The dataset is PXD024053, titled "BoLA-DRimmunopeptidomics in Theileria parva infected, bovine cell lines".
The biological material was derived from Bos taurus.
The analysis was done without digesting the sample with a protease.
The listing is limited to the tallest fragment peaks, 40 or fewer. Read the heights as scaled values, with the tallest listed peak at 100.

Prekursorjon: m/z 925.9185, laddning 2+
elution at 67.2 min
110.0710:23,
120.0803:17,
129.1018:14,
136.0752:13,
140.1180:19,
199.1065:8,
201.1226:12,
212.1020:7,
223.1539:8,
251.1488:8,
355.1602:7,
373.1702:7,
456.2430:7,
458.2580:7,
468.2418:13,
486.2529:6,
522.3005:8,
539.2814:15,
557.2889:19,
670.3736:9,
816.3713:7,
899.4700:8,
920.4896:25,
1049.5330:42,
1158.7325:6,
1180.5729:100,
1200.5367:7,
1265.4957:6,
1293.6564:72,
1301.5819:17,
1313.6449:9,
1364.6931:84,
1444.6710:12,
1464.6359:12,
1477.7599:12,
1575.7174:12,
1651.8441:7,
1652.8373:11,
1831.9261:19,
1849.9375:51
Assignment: DISAYTYERTLMMEQ (good, 90%)
Elemental formula: C79H123N19O28S2; Share of listed intensity explained: 13%; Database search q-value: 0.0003; Precursor neutral mass: 1849.822 Da
Peak identities:
110.0710:23 ?,
120.0803:17 ?,
129.1018:14 ?,
136.0752:13 immonium Y,
140.1180:19 ?,
199.1065:8 ?,
201.1226:12 a2,
212.1020:7 ?,
223.1539:8 ?,
251.1488:8 ?,
355.1602:7 ?,
373.1702:7 ?,
456.2430:7 ?,
458.2580:7 ?,
468.2418:13 ?,
486.2529:6 ?,
522.3005:8 ?,
539.2814:15 ?,
557.2889:19 ?,
670.3736:9 ?,
816.3713:7 ?,
899.4700:8 ?,
920.4896:25 ?,
1049.5330:42 ?,
1158.7325:6 ?,
1180.5729:100 ?,
1200.5367:7 b10,
1265.4957:6 ?,
1293.6564:72 ?,
1301.5819:17 y10,
1313.6449:9 b11,
1364.6931:84 ?,
1444.6710:12 b12,
1464.6359:12 y11,
1477.7599:12 ?,
1575.7174:12 b13,
1651.8441:7 ?,
1652.8373:11 ?,
1831.9261:19 ?,
1849.9375:51 ?